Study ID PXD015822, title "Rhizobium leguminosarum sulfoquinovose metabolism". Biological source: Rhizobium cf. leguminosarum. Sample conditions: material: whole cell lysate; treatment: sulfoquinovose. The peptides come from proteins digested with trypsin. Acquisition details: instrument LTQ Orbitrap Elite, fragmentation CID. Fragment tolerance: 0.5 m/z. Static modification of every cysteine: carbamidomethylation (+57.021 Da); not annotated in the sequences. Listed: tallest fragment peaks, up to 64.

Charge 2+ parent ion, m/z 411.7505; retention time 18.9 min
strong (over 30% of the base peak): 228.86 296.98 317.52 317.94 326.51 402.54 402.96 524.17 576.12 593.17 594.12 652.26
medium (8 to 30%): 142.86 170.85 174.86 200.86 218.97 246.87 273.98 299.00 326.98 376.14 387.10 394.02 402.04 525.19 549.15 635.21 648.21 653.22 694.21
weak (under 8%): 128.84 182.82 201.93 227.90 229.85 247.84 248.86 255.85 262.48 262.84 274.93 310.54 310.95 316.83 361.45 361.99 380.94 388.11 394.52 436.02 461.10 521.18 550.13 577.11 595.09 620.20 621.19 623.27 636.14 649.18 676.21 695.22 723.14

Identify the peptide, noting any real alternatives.
AVQHLVR
Certainty: very high

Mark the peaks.
174.86: y1
273.98: y2
387.10: y3
524.17: y4
262.48: y4++
652.26: y5
326.51: y5++
376.14: y6++
170.85: b2
299.00: b3
436.02: b4
549.15: b5
648.21: b6
635.21: y5-NH3
142.86: a2
521.18: a5
620.20: a6
402.96: p-H2O++
388.11: y3 M+1
525.19: y4 M+1
550.13: b5 M+1
636.14: y5-NH3 M+1
649.18: b6 M+1
653.22: y5 M+1

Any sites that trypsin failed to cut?
None.

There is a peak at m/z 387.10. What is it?
The m/z 387.10 peak is y3, meaning the last 3 residues (LVR), charge 1+.

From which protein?
Large ribosomal subunit protein uL30 (rpmD, B5ZYV3, Rhizobium leguminosarum), residues 58 to 64.

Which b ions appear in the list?
b2, b3, b4, b5 and b6.